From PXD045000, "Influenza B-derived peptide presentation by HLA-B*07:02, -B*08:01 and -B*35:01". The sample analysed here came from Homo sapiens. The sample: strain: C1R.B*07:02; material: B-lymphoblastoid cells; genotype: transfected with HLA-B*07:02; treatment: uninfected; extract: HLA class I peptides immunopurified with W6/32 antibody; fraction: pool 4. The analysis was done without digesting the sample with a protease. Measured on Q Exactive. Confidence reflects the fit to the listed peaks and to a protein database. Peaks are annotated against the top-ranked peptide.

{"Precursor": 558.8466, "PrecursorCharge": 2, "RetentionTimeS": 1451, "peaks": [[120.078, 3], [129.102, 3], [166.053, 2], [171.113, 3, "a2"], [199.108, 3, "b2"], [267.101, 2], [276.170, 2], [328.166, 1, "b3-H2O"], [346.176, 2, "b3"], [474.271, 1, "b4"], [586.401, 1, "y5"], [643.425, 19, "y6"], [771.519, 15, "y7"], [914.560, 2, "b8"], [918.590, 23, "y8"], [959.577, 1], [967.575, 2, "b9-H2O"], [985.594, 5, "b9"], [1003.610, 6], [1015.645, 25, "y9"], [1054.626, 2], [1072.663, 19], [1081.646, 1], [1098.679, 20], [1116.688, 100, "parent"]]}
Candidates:
1. TPFKGVRKAL - near certain, 99%
Chemical formula: C52H89N15O12
Calculated monoisotopic mass: 1115.6815 Da
Precursor mass error: -2.6 ppm
Intensity explained: 77%
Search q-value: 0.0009
Protein match: Protein C1orf43 (C1orf43, Q9BWL3)
Residues: 144-153
Species: Homo sapiens
Residues whose order the peaks leave open: V6-K8